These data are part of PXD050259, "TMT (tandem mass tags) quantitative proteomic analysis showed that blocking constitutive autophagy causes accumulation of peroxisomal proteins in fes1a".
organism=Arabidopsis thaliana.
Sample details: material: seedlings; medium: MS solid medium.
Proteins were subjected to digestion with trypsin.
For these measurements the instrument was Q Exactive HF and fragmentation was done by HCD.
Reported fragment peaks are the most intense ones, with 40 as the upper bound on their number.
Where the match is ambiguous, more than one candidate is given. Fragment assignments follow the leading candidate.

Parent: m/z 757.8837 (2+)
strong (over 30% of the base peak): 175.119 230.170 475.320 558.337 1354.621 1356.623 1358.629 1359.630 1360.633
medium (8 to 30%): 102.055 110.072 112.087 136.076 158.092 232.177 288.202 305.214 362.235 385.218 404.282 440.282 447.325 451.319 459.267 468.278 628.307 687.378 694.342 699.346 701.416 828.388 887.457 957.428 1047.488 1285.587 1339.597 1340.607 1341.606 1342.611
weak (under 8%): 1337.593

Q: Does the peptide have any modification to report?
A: Yes, modified as follows: a TMTpro tag on the N-terminus and carbamidomethylation on C2.

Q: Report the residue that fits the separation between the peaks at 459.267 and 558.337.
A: Gap: 99.070 | Match: valine (V) | Residue mass: 99.068

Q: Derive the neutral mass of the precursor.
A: Neutral mass = 2 × (m/z − 1.00728) = 1513.753 Da.

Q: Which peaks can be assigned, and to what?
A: y1+ 175.119, y2+ 288.202, y4+ 459.267, y5+ 558.337, y6+ 687.378, y8+ 887.457, y9+ 1047.488, b1+ 468.278, b2+ 628.307, b3+ 699.346, b4+ 828.388, b5+ 957.428, y1-NH3+ 158.092, y3-NH3+ 385.218, a1+ 440.282, imm(E) 102.055, imm(R-NH3) 112.087, imm(Y) 136.076, intact tag 305.214

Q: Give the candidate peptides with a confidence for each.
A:
#1 [+304.2071]-YC[+57.0215]AEEVGNLR, secure

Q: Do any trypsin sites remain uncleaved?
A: Count: 0.